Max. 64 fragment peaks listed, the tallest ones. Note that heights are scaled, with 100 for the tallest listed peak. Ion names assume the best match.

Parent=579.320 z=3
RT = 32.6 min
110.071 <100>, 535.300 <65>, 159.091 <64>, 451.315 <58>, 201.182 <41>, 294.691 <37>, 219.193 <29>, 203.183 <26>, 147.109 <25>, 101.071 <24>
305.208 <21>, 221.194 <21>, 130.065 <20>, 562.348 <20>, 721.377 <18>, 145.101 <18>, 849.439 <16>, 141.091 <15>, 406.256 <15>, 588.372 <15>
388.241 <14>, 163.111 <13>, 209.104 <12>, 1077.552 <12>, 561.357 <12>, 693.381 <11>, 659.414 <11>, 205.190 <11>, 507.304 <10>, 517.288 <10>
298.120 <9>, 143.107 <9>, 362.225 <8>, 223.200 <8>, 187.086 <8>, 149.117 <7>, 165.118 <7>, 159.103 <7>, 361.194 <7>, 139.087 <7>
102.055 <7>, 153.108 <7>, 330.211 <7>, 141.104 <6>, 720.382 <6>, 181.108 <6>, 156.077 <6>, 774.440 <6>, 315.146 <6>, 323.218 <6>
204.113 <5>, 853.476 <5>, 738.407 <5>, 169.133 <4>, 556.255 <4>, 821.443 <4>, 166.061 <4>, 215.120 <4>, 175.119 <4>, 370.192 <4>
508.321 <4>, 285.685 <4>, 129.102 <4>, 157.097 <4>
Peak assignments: {"451.315": "y1", "588.372": "y2", "294.691": "y2++", "659.414": "y3", "330.211": "y3++", "774.440": "y4", "406.256": "b1", "535.300": "b2", "721.377": "b3", "849.439": "b4", "1077.552": "b6", "517.288": "b2-H2O", "507.304": "a2", "693.381": "a3", "821.443": "a4", "181.108": "internal AH-CO", "209.104": "internal AH", "315.146": "internal WQ", "101.071": "immonium Q", "102.055": "immonium E", "110.071": "immonium H", "159.091": "immonium W", "305.208": "whole tag"}
Ranking: {"[iTRAQ8plex]-TEWQLN[Deamidated]AHK[iTRAQ8plex]": "99%"}
Chemical formula: C64[13C]14H122N20[15N]2O22
Calculated mass: 1734.9514 Da
Share of listed intensity explained: 56%

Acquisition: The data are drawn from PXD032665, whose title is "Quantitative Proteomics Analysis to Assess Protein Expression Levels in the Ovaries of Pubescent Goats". Sample: Capra hircus. The sample: strain: Anhui white goat; material: ovary; itraq mix: prepubertal and pubertal ovaries. Protein cleavage by trypsin. Acquisition was done on Q Exactive HF.